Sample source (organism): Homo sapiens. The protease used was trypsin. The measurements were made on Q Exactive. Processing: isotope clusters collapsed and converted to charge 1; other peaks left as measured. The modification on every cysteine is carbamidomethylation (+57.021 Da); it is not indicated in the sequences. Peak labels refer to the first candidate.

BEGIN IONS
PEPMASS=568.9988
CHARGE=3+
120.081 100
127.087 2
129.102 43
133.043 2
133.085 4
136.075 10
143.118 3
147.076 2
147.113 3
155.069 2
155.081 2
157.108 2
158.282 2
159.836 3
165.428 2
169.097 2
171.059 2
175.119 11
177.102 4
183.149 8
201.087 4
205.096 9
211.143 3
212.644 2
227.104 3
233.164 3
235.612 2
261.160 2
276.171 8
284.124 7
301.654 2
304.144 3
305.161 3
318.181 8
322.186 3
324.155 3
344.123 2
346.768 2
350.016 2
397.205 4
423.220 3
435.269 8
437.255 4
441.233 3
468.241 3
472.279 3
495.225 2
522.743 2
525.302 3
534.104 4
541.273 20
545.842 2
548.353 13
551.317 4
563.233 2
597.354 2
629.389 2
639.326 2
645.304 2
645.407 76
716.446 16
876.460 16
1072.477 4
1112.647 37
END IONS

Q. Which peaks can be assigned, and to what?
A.
175.119  y1
322.186  y2
435.269  y3
548.353  y4
645.407  y5
716.446  y6
1112.647  y10
205.096  b2
318.181  b3
876.460  b8
157.108  y1-H2O
305.161  y2-NH3
177.102  a2
127.087  int. PG-CO
155.081  int. PG
169.097  int. AP
183.149  int. PL-CO
211.143  int. PL
233.164  int. LF-CO
261.160  int. LF
276.171  int. FK
284.124  int. PGE
397.205  int. PGEI
468.241  int. PGEIA
120.081  Imm-F

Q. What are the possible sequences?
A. FGLFKPGEIAPLLFR
Estimated confidence: 99%